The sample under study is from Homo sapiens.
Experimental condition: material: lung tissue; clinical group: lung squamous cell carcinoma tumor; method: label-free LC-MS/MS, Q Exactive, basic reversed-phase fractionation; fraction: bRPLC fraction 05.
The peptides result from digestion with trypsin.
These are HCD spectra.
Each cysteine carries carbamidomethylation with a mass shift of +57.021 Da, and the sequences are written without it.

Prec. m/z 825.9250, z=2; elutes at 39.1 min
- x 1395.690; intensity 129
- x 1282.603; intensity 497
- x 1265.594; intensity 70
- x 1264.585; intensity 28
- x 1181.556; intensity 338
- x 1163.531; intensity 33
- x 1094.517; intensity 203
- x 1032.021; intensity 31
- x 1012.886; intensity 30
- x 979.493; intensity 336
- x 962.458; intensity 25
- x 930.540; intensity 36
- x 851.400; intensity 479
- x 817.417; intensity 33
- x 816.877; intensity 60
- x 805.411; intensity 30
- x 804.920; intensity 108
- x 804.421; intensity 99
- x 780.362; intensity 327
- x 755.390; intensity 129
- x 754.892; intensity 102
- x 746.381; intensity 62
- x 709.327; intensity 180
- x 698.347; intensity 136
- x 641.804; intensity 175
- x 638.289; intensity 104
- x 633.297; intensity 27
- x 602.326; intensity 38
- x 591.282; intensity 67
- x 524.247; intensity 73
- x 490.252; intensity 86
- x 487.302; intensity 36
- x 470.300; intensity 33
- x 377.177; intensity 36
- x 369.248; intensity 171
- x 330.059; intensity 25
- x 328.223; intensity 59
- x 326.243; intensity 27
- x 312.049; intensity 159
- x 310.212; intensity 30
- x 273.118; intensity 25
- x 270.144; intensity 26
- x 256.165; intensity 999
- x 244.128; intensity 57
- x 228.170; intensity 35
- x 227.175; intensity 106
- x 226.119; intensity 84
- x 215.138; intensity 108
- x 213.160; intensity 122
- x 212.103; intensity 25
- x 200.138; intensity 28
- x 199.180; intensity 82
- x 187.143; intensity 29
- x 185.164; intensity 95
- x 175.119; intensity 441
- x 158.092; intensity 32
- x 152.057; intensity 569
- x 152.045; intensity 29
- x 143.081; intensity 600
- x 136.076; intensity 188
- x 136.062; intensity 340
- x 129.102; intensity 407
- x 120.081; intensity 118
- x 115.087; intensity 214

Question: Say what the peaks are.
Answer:
y1: 175.119
y3: 377.177
y4: 524.247
y5: 638.289
y6: 709.327
y7: 780.362
y8: 851.400
y9: 979.493
y9++: 490.252
y10: 1094.517
y11: 1181.556
y11++: 591.282
y12: 1282.603
y12++: 641.804
y13: 1395.690
y13++: 698.347
y14++: 754.892
b1: 143.081
b2: 256.165
b3: 369.248
b4: 470.300
y1-NH3: 158.092
y2-NH3: 273.118
y12-H2O: 1264.585
y12-NH3++: 633.297
y14-NH3++: 746.381
a1: 115.087
a2: 228.170
precursor-NH3++: 817.417
internal LT-CO: 187.143
internal LL-CO: 199.180
internal KA: 200.138
internal LT: 215.138
internal LL: 227.175
internal DK: 244.128
internal LLT-H2O: 310.212
internal LLT: 328.223
imm F: 120.081
y14++ M+1: 755.390

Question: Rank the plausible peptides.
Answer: (carb)-VLLTSDKAAANFSDR
How sure: very high

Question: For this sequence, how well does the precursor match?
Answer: Calculated m/z 825.9259 implies an error of -1.1 ppm.

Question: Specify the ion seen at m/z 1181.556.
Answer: m/z 1181.556 represents y11, namely the last 11 residues (SDKAAANFSDR), charge 1+.

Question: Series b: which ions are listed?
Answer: b1, b2, b3 and b4.

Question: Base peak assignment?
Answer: m/z 256.165 is due to b2, that is, the first 2 residues (VL), charge 1+.